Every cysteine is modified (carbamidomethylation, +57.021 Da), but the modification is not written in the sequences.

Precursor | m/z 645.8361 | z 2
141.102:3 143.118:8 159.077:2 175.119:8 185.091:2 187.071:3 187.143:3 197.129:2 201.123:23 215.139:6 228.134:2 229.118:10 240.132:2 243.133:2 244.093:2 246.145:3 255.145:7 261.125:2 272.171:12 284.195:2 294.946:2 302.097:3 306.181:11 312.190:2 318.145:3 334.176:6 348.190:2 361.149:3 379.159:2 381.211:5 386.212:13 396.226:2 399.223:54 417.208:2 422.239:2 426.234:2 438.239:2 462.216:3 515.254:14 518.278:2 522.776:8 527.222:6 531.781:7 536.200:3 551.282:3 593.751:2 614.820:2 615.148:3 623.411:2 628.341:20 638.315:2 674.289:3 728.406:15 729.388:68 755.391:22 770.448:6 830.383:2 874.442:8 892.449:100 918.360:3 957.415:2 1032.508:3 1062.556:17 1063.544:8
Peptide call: DLK(ac)YTIENPR
ID confidence: 0.99
Modifications: acetylation on K3; Formula: C57H91N15O19; Precursor mass error: -3.0 ppm; Share of listed intensity explained: 75%; Protein match: Staphylococcal nuclease domain-containing protein 1 (SND1, Q7KZF4)
Peak identities: y1 at 175.119; y2 at 272.171; y3 at 386.212; y4 at 515.254; y5 at 628.341; y6 at 729.388; y7 at 892.449; y8 at 1062.556; y8++ at 531.781; b2 at 229.118; b3 at 399.223; y2-NH3 at 255.145; y7-H2O at 874.442; y8-H2O++ at 522.776; b3-H2O at 381.211; a2 at 201.123; int TI-CO at 187.143; int TI-H2O at 197.129; int TI at 215.139; int IE at 243.133; int EN at 244.093; int LK(ac) at 284.195; int K(ac)Y-CO at 306.181; int K(ac)Y at 334.176; K(ac) immonium at 143.118

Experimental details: The sample under study is from Homo sapiens. Digestion: trypsin. Acquired with HCD fragmentation.